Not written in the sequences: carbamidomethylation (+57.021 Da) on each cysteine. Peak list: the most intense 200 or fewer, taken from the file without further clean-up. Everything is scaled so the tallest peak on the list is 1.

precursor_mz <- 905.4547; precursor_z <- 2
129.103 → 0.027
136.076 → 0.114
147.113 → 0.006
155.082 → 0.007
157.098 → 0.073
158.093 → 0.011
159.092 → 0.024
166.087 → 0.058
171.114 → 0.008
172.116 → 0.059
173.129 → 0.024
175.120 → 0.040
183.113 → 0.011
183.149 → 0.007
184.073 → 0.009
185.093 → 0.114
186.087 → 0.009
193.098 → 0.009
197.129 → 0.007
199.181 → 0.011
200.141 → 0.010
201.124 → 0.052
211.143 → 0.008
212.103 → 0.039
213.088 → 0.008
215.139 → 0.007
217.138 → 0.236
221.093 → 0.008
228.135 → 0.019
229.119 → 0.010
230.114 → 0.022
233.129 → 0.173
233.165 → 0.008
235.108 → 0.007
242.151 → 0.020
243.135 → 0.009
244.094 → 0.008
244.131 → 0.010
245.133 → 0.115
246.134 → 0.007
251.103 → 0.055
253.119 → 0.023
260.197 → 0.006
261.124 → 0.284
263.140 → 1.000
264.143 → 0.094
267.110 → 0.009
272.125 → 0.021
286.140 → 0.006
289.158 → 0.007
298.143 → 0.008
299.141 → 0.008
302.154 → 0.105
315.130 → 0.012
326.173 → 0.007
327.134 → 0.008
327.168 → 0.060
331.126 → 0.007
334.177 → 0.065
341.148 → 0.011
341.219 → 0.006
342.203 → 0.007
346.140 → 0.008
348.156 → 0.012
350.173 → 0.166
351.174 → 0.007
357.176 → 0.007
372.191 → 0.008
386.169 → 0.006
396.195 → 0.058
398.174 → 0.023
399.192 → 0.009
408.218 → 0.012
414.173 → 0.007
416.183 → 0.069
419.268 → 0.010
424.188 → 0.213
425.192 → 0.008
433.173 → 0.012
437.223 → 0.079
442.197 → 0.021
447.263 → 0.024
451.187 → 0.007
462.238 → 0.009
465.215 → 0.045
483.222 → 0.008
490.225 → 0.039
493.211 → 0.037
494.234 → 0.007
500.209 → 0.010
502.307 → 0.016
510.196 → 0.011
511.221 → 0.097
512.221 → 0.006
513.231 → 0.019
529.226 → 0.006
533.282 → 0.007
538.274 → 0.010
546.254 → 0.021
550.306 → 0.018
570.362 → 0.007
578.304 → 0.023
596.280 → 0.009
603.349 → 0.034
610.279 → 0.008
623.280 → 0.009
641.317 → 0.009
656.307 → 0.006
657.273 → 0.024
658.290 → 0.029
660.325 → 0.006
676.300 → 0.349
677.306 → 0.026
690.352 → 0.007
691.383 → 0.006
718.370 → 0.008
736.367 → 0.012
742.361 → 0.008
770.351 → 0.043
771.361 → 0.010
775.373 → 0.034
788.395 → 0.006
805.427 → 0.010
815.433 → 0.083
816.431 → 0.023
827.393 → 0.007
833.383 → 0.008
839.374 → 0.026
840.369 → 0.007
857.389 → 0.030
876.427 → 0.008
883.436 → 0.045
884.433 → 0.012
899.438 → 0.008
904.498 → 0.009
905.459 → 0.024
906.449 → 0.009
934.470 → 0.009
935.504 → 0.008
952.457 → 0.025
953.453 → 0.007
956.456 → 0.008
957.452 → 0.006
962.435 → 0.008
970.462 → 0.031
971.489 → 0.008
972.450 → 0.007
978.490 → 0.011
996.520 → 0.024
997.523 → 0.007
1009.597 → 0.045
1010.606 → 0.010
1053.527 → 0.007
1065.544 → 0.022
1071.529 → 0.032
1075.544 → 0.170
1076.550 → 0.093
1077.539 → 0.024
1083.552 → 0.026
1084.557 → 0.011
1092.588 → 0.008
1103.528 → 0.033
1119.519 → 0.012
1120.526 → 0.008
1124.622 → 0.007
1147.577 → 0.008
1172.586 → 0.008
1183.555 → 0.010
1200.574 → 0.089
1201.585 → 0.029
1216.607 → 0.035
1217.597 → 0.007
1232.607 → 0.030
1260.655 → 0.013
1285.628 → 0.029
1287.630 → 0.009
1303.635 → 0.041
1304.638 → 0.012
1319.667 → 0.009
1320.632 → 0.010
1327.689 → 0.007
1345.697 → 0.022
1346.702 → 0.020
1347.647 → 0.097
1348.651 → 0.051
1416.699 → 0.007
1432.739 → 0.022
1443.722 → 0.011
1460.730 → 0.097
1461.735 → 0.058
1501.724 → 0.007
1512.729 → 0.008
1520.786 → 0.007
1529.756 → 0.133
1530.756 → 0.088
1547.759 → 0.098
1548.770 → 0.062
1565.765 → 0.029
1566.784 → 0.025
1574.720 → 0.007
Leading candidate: MLGYLLNEHEFLSPF
ID confidence: 99%
Elemental formula: C86H124N18O23S
Calculated monoisotopic mass: 1808.8807 Da
Mass error: +7.8 ppm
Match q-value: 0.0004
Protein: Mannosylglycerate hydrolase MGH1-like glycoside hydrolase domain-containing protein (NEMVEDRAFT_v1g208515, A7S8Q7)
Location: 745-759
Protein's organism: Nematostella vectensis
Termini: one end was not made by the enzyme
Order not shown by the fragments: M1-L2
Ions assigned:
y2	263.140
a2	217.138
y3	350.173
b13-H2O	1529.756
b2	245.133
imm Y	136.076
int. SP	185.093
b3	302.154
b13	1547.759
b12	1460.730
b11	1347.647
y2 isotope	264.143
b10	1200.574
b13-H2O isotope	1530.756
a4	437.223
int. SP-CO	157.098
int. LGY	334.177
b13 isotope	1548.770
b12 isotope	1461.735
y1	166.087
int. LS	201.124
b11 isotope	1348.651
b4	465.215
b9	1071.529
y10	1232.607
y13	1565.765
b10 isotope	1201.585
int. LGYL	447.263
int. LS-CO	173.129
b5	578.304
y11	1345.697
a12	1432.739
y11 isotope	1346.702
int. LN	228.135
a5	550.306
y9	1119.519
int. LS-H2O	183.113
int. NEHE	510.196
b10-NH3	1183.555
b7	805.427
int. LN-CO	200.141
int. GY-CO	193.098
b8	934.470
int. EH	267.110
int. LG	171.114
a10	1172.586
int. GY	221.093
y7	876.427
y9 isotope	1120.526
int. NE	244.094
b9-H2O	1053.527
y11-H2O	1327.689
y3 isotope	351.174
b2 isotope	246.134
int. LNE	357.176
y8-H2O++	494.234
b6	691.383
int. LLN	341.219
b7-NH3	788.395

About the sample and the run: Source species: Nematostella vectensis. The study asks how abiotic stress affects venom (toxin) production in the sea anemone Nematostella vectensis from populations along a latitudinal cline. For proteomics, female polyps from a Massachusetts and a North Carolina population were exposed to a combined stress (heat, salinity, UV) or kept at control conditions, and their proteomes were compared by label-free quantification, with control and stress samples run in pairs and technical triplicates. Sample details: material: whole polyps (3 females pooled); strain: North Carolina population; treatment: control (20 °C, normal conditions). Proteins were subjected to digestion with trypsin. Fragmentation by HCD; spectra measured on Q Exactive.